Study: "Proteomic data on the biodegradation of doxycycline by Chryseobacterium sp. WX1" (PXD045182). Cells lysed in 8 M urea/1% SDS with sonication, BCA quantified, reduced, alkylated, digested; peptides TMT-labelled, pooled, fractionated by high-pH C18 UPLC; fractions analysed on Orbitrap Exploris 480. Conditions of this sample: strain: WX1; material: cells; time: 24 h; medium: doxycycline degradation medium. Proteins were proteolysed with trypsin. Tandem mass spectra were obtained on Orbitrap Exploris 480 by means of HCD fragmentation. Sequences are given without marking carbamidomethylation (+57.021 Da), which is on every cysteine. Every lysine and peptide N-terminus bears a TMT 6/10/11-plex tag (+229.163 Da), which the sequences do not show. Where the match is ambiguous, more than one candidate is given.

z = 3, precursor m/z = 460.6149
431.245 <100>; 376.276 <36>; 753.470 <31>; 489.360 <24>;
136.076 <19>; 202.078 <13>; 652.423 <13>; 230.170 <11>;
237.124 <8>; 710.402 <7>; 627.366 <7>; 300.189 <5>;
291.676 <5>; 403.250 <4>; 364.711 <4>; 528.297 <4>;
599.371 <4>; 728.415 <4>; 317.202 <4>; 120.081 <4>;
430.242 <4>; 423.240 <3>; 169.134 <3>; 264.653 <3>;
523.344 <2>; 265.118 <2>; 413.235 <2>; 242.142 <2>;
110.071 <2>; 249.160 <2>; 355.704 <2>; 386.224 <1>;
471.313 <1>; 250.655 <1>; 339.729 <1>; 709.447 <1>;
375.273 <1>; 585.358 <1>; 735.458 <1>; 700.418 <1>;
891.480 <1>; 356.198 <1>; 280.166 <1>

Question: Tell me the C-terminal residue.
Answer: It is lysine (K).

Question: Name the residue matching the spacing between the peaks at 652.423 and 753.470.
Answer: The residue mass of threonine (T) is 101.048, which matches the gap of 101.047.

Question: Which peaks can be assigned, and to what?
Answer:
  431.245 b2
  376.276 y1
  753.470 y4
  489.360 y2
  136.076 imm(Y)
  652.423 y3
  230.170 cleaved tag
  237.124 TY-CO internal
  710.402 b5-H2O
  627.366 b4
  403.250 a2
  528.297 b3
  599.371 a4
  728.415 b5
  317.202 b1
  265.118 TY internal
  413.235 b2-H2O
  735.458 y4-H2O
  700.418 a5
  891.480 b6

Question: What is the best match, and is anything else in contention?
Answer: SNPVTYLK
How sure: very high
Not ruled out: none found